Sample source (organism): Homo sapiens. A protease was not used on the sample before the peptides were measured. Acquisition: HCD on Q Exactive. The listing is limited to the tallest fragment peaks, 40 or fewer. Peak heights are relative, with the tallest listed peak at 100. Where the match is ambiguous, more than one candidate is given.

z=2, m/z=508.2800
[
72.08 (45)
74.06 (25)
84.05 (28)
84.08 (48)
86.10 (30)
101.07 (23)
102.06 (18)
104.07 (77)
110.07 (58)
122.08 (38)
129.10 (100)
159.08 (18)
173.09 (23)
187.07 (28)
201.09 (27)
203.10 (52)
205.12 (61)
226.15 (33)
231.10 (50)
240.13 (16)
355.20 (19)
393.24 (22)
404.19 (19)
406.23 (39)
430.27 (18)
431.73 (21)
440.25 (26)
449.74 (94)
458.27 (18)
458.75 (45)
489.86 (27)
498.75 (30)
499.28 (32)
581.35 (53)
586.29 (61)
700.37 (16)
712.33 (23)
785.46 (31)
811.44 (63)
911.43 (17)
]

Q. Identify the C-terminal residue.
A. Valine, V.

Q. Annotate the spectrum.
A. y2 +SV = 205.12, y4 +PK = 430.27, y7 +QRA = 785.46, y7^2 = 393.24, b2 +TE = 231.10, b5 +QRA = 586.29, b7 +PK = 811.44, b7^2 = 406.23, b8^2 +S = 449.74, a1 = 74.06, a2 = 203.10, precursor-H2O^2 = 499.28, internal PK = 226.15, immonium V = 72.08, immonium E-H2O = 84.05, immonium K-NH3 = 84.08, immonium Q = 101.07, immonium E = 102.06

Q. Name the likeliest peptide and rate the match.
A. TEQRAPKSV - 99%

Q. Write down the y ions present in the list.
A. y2, y4 and y7.

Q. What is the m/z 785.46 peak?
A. m/z 785.46 represents y7, namely the last 7 residues (QRAPKSV), charge 1+.

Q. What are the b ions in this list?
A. b2, b5, b7 and b8.